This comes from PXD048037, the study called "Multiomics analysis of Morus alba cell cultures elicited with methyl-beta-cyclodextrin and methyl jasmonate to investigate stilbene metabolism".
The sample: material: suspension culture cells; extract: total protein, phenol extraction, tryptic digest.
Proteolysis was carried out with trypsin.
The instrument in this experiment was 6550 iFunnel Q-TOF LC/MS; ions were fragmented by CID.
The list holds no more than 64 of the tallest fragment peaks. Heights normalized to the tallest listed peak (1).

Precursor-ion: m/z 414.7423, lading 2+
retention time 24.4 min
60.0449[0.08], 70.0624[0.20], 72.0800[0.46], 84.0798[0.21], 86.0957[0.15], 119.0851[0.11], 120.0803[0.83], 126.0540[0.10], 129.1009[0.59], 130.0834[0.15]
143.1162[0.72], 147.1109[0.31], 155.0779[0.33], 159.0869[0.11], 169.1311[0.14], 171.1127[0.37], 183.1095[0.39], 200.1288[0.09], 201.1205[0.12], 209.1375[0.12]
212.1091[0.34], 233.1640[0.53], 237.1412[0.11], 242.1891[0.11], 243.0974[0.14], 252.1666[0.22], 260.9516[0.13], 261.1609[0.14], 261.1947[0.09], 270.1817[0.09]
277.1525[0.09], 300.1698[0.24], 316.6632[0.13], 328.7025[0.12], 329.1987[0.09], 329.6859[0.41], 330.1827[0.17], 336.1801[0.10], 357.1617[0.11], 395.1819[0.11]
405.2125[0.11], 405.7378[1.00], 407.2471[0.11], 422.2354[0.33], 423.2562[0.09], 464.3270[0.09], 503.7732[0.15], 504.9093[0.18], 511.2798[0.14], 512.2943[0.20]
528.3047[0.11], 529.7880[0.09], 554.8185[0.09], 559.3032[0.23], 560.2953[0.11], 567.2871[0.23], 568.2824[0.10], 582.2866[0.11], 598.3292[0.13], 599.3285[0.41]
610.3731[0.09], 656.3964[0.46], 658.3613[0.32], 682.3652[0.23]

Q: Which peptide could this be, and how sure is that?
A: GLVHFQK - 90%

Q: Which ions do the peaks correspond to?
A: 405.7378: parent-H2O^2, 120.0803: F immonium, 143.1162: a2, 129.1009: y1-H2O, 72.0800: V immonium, 329.6859: y5^2, 171.1127: b2, 422.2354: y3, 658.3613: y5, 147.1109: y1, 682.3652: b6, 559.3032: y4, 252.1666: b3-H2O, 84.0798: K-NH3 immonium, 86.0957: L/I immonium, 405.2125: y3-NH3, 407.2471: b4, 242.1891: a3, 270.1817: b3